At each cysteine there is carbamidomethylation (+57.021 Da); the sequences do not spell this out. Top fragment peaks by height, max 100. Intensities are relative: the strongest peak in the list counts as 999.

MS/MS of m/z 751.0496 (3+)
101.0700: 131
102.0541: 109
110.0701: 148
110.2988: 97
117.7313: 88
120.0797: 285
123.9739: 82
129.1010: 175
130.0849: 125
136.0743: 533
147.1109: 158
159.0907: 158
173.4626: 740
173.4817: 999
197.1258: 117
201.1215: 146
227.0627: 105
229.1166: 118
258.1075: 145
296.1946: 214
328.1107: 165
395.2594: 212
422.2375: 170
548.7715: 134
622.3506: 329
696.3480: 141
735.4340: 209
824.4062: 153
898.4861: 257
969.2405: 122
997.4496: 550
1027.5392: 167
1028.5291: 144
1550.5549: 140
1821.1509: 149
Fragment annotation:
y1 147.1109
y3 422.2375
y5 622.3506
y6 735.4340
y7 898.4861
y8 1027.5392
b2 197.1258
b3 296.1946
b4 395.2594
b10 997.4496
y1-18 129.1010
y1-17 130.0849
internal IS 201.1215
internal QE 258.1075
internal PDD 328.1107
Q immonium 101.0700
E immonium 102.0541
F immonium 120.0797
Y immonium 136.0743
Best hit: VPVVMGSPDDVQEYISIFQK [0.99]
Chemical formula: C102H159N23O32S
Calculated monoisotopic mass: 2250.1242 Da
Error: +1.2 ppm
Bonds covered: 10 of 19
Protein: Fructose-1,6-bisphosphatase 1 (ROHU_004154, A0A498NQC6)
Protein's organism: Labeo rohita
Stretches of unproven order: V1-P2, M5-D10, V11-Q12, S16-I17, F18-Q19

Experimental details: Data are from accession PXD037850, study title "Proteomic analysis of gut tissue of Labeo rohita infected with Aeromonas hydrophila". The sample was obtained from Labeo rohita. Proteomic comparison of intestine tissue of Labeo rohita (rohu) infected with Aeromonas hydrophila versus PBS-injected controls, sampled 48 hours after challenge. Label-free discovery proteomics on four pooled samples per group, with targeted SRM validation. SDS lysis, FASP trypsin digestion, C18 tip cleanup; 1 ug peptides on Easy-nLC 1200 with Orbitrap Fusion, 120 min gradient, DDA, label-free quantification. Digestion protease: trypsin. MS instrument: Orbitrap Fusion | fragmentation: HCD.